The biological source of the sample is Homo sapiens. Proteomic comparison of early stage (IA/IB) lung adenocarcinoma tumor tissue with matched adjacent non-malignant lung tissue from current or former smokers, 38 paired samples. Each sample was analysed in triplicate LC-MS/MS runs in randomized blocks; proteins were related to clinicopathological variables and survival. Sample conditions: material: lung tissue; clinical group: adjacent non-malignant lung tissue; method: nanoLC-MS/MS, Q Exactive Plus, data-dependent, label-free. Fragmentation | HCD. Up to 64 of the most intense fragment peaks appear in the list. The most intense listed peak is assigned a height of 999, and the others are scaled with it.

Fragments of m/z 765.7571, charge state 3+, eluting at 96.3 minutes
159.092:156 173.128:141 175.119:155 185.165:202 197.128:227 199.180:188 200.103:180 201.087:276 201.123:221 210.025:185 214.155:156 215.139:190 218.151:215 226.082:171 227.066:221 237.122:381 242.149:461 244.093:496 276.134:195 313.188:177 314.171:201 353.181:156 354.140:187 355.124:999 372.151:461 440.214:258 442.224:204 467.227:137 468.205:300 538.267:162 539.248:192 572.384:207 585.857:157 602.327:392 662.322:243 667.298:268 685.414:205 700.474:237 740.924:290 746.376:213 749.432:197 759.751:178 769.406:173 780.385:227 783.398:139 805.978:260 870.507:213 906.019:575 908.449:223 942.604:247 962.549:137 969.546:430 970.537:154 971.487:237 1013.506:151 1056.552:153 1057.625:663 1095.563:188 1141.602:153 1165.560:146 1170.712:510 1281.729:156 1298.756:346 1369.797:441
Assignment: QDQIAELQAQIDELKLQLAK, 0.99
Modified residues: none
Formula: C100H171N27O34
Theoretical neutral mass: 2294.2482 Da
Precursor error: +0.6 ppm
Share of listed intensity explained: 67%
Protein: Myosin-10 (MYH10, P35580)
Organism: Homo sapiens
Neutral mass: 2294.249 Da
Order not shown by the fragments: Q1-D2, E13-L14, L16-L18, A19-K20
Annotated peaks: y2 = 218.15 | y5 = 572.38 | y6 = 700.47 | y8 = 942.60 | y9 = 1057.63 | y10 = 1170.71 | y10++ = 585.86 | y11 = 1298.76 | y12 = 1369.80 | y12++ = 685.41 | y13++ = 749.43 | y14++ = 805.98 | y15++ = 870.51 | y16++ = 906.02 | y17++ = 962.55 | b2 = 244.09 | b3 = 372.15 | y2-NH3 = 201.12 | y11-NH3 = 1281.73 | y13-NH3++ = 740.92 | b2-H2O = 226.08 | b2-NH3 = 227.07 | b3-H2O = 354.14 | b3-NH3 = 355.12 | b4-H2O = 467.23 | b4-NH3 = 468.21 | b5-H2O = 538.27 | b5-NH3 = 539.25 | b6-H2O = 667.30 | b7-H2O = 780.39 | b8-H2O = 908.45 | precursor-H2O+++ = 759.75 | internal QA = 200.10 | internal AE = 201.09 | internal QI-CO = 214.16 | internal QI = 242.15 | internal QIA = 313.19 | internal IAE = 314.17